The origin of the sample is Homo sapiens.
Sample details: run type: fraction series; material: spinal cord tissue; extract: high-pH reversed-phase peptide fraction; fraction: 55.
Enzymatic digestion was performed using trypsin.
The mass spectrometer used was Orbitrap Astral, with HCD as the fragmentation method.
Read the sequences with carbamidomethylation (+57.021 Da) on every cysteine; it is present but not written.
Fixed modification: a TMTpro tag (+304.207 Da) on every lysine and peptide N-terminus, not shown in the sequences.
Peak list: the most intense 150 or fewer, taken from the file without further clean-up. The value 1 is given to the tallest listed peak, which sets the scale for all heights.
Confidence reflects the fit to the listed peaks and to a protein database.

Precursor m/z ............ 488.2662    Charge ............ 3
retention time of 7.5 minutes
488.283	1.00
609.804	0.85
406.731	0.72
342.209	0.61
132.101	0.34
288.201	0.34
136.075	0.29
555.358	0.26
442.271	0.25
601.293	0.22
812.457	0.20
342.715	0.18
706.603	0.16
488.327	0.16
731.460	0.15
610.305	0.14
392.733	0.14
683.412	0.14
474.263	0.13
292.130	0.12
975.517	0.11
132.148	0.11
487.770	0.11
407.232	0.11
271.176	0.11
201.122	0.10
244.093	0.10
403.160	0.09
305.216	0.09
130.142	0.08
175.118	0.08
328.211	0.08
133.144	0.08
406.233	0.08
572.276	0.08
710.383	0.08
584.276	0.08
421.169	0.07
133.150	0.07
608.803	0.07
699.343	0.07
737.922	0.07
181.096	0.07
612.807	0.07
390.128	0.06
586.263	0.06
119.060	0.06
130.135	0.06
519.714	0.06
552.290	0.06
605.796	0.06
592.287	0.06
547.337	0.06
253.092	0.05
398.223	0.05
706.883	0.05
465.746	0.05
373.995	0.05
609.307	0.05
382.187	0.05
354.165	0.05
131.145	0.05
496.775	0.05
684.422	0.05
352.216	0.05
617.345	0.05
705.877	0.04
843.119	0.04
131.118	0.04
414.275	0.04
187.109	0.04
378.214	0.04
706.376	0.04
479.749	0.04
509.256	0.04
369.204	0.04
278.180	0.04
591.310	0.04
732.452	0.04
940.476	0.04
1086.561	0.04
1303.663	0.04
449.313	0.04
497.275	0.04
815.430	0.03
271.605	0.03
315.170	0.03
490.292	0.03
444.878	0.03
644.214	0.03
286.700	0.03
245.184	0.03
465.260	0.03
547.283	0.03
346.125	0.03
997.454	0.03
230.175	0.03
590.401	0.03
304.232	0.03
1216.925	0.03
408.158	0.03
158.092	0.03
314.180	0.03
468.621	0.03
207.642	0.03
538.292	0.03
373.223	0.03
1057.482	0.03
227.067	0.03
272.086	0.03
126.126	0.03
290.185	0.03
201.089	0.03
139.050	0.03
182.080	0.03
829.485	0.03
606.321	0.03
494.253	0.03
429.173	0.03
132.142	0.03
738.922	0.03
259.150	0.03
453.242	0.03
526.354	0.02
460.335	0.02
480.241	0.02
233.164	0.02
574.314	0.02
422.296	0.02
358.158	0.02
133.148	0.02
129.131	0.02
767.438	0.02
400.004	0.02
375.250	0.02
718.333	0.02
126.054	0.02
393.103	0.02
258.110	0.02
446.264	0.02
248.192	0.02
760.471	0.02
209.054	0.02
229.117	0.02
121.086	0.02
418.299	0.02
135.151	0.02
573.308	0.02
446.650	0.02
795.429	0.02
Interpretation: HLQEYQDLL (0.98)
Modifications: only the fixed ones
Molecular formula: C60[13C]7H104N14[15N]2O20
Mass error: -1.4 ppm
Explained intensity: 44%
Cleavages seen: 7 of 8
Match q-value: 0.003
Source protein: Glial fibrillary acidic protein (GFAP, P14136)
Neutral mass: 1461.777 Da
Explained peaks: 245.184 (y2), 442.271 (b1), 555.358 (b2), 278.180 (b2^2+), 683.412 (b3), 342.209 (b3^2+), 812.457 (b4), 406.731 (b4^2+), 975.517 (b5), 552.290 (b6^2+), 609.804 (b7^2+), 795.429 (b4-NH3), 398.223 (b4-NH3^2+), 479.749 (b5-NH3^2+), 601.293 (b7-NH3^2+), 414.275 (a1), 201.122 (int. DL-CO), 229.117 (int. DL), 244.093 (int. QD), 292.130 (int. YQ), 403.160 (int. QEY-H2O), 421.169 (int. QEY), 136.075 (imm(Y)), 126.126 (reporter ion), 129.131 (reporter ion), 130.135 (reporter ion), 130.142 (reporter ion), 131.145 (reporter ion), 132.142 (reporter ion), 132.148 (reporter ion), 133.144 (reporter ion), 133.148 (reporter ion), 133.150 (reporter ion), 135.151 (reporter ion), 407.232 (b4^2+ isotope), 610.305 (b7^2+ isotope)